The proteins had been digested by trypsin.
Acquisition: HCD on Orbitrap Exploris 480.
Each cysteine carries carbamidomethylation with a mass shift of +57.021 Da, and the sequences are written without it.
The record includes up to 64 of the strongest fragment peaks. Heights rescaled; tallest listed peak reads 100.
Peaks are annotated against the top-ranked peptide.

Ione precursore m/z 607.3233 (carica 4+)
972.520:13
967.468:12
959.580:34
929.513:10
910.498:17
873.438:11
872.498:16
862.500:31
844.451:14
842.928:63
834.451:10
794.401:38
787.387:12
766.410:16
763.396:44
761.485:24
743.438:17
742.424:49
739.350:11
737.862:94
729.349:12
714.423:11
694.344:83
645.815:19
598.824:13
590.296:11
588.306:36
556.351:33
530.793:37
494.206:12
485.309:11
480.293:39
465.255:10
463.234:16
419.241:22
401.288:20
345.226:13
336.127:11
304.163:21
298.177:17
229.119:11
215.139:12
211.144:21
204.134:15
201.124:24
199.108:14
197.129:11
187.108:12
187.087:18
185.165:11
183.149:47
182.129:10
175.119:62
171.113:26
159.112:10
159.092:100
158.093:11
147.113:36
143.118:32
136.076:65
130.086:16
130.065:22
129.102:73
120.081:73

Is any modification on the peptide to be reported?
No.

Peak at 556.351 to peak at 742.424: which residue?
Peak-to-peak difference 186.073; matches tryptophan (W), residue mass 186.079.

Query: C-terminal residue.
R (arginine).

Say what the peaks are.
m/z 175.119: y1
m/z 401.288: y3
m/z 530.793: y9++
m/z 588.306: y10++
m/z 645.815: y11++
m/z 694.344: y12++
m/z 463.234: y12+++
m/z 737.862: y13++
m/z 794.401: y14++
m/z 842.928: y15++
m/z 485.309: b5
m/z 556.351: b6
m/z 742.424: b7
m/z 158.093: y1-NH3
m/z 972.520: y8-NH3
m/z 729.349: y13-NH3++
m/z 183.149: internal-PL-CO
m/z 201.124: internal-LS
m/z 211.144: internal-PL
m/z 229.119: internal-DI
m/z 298.177: internal-PLS
m/z 159.092: W immonium

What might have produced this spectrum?
KTAAIAWPLSPDDATSERDIIR (99%)

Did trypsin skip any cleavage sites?
Uncut after K1 and R18; total 2.

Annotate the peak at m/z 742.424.
The peak at m/z 742.424 is the ion b7, which here means the first 7 residues (KTAAIAW), charge 1+.

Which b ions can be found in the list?
b5, b6 and b7.

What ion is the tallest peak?
At m/z 159.092: W immonium, corresponding to the immonium ion of tryptophan.